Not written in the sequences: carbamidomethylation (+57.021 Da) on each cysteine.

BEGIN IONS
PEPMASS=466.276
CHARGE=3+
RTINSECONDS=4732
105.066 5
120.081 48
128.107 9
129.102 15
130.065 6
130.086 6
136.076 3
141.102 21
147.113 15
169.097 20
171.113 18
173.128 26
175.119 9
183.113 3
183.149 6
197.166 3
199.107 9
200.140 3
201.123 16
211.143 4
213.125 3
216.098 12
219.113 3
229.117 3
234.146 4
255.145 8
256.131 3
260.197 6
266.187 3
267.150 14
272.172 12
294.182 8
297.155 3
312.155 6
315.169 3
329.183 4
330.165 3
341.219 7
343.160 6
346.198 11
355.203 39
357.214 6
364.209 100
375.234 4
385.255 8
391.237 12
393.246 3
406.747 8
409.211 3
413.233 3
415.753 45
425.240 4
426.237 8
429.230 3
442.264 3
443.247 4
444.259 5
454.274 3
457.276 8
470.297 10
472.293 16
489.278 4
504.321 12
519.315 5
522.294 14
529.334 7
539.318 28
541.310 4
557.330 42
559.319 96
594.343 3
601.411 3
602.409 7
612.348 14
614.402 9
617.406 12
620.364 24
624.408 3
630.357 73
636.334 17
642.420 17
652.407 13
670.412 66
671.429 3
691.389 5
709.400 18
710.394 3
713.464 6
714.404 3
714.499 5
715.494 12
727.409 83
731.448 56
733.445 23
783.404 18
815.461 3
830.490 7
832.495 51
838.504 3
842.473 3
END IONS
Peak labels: [(141.102, "int(PA-28)"), (169.097, "int(PA)"), (173.128, "int(IS-28)"), (175.119, "y1"), (183.113, "int(IS-18)"), (201.123, "int(IS)"), (211.143, "b2-17"), (229.117, "int(VE)"), (255.145, "y2-17"), (256.131, "int(PAS)"), (272.172, "y2"), (312.155, "int(EIS-18)"), (330.165, "int(EIS)"), (343.160, "int(PASS)"), (355.203, "y7-18^2"), (357.214, "b3"), (364.209, "y7^2"), (375.234, "b7-18^2"), (385.255, "y3"), (443.247, "int(EISI)"), (454.274, "y4-18"), (470.297, "b4"), (472.293, "y4"), (529.334, "a5"), (539.318, "b5-18"), (541.310, "y5-18"), (557.330, "b5"), (559.319, "y5"), (612.348, "y6-18"), (630.357, "y6"), (642.420, "a6"), (652.407, "b6-18"), (670.412, "b6"), (709.400, "y7-18"), (727.409, "y7"), (838.504, "b8")]
Best match: KVEISIPASSLPR [0.99]
Modified residues: none
Elemental formula: C62H109N17O19
Calculated mass: 1395.8086 Da
Intensity explained: 55%
Protein match: Butyrophilin subfamily 1 member A1 (BTN1A1, Q13410)
Protein's organism: Homo sapiens
Measured neutral mass: 1395.806 Da

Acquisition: Taxon: Homo sapiens. The sample was digested using trypsin. Peptides were fragmented with HCD.